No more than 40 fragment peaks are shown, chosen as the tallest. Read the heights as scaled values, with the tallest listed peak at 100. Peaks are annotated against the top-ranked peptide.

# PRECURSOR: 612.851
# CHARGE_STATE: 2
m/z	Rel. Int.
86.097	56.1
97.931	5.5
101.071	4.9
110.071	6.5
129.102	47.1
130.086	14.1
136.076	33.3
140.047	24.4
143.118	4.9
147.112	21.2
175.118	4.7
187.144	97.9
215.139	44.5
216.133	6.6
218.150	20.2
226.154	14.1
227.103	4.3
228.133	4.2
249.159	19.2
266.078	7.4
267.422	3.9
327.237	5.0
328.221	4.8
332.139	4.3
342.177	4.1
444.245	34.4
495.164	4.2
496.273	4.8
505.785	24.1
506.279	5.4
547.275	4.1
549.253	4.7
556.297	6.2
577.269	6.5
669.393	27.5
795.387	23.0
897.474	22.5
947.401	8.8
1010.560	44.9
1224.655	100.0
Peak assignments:
y1 147.112
y2 218.150
y4 444.245
y6 669.393
y8 897.474
y9 1010.560
y9++ 505.785
b2 215.139
b3 328.221
y1-H2O 129.102
y1-NH3 130.086
a2 187.144
PK internal 226.154
PE internal 227.103
IN internal 228.133
INN internal 342.177
imm L/I 86.097
First choice: TIINNPKPEAK - 0.99
PTMs: none | Bond coverage: 6 of 10 | From protein: Hsp90 chaperone protein kinase-targeting subunit (NEMVEDRAFT_v1g208718, A7S970) | Residues: 122-132 | Stretches of unproven order: T1-I2, P6-K7, P8-E9

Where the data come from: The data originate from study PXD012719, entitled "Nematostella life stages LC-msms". organism=Nematostella vectensis. The peptides result from digestion with trypsin. Measured on Q Exactive. The peak lists were processed by MaxQuant, which moves fragments of known charge to their 1+ m/z.